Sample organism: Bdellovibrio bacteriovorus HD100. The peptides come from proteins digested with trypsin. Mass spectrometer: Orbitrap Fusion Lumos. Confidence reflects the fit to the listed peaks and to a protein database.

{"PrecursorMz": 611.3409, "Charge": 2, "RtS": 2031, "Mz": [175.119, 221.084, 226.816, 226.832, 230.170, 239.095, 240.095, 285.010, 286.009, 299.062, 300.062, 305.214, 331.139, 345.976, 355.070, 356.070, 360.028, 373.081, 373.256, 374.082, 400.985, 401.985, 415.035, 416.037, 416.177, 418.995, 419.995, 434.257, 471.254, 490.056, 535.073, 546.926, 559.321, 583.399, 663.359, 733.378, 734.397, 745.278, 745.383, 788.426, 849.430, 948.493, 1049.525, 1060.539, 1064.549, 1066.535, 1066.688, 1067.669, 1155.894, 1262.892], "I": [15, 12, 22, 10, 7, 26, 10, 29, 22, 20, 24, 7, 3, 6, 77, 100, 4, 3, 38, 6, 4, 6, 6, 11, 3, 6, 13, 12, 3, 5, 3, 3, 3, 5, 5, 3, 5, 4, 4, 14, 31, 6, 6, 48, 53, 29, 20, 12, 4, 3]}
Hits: {"(tmtpro)-ETQADVVR": "99%"}
Mods: a TMTpro tag on the N-terminus; Error: -1.1 ppm; Share of listed intensity explained: 18%; Backbone bonds with an ion: 6 of 7; Protein: Uncharacterized protein (Bd1920, Q6MLT5); Residues: 52-59; Protein's organism: Bdellovibrio bacteriovorus; Observed mass: 1220.667 Da; Order taken from the database: T2-Q3
Matched peaks: 373.256 (y3); 849.430 (b5); 175.119 (y1); 788.426 (y7); 434.257 (b1); 305.214 (tag ion); 948.493 (b6); 663.359 (b3); 734.397 (b4); 471.254 (y4-NH3); 559.321 (y5)